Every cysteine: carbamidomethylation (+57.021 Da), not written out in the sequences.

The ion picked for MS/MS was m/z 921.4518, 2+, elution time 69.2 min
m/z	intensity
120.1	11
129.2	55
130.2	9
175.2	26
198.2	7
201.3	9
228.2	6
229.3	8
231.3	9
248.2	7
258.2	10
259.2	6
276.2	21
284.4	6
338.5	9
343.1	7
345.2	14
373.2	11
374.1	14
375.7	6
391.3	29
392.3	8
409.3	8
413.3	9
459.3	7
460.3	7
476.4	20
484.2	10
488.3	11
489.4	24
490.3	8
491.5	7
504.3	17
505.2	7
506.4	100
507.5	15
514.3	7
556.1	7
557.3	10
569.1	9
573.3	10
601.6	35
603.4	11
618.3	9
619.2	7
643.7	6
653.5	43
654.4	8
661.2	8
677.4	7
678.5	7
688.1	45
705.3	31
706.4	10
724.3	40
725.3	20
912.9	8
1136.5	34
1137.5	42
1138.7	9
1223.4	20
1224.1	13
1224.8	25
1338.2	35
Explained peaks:
ion	m/z
imm. F	120.1
y1	175.2
a2	248.2
b2-H2O	258.2
b2	276.2
b3-H2O	373.2
b3-NH3	374.1
b3	391.3
y3	409.3
a4	476.4
y4-H2O	488.3
y4-NH3	489.4
y4-NH3 isotope	490.3
b4	504.3
b4 isotope	505.2
y4	506.4
y4 isotope	507.5
y9++	569.1
y10-H2O++	603.4
b5	618.3
y5	653.5
y5 isotope	654.4
a6	677.4
b6	705.3
y6	724.3
y6 isotope	725.3
y9	1136.5
y10	1223.4
Ranked matches:
#1 KFDLNSPWEAFPAYR with an M+1 precursor (medium, 70%)
#2 KFDLN[Deamidated]SPWEAFPAYR (very low, 5%)
The extra dalton could be deamidation or an isotope peak.

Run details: Biological source: Mus musculus. Sample details: material: retina; genotype: RhoP23H/WT heterozygous; health: retinitis pigmentosa model (autosomal dominant). Peptides were generated by digestion with trypsin. Instrument: Orbitrap Fusion Lumos, HCD. Fragment m/z values are accurate only to about 0.5.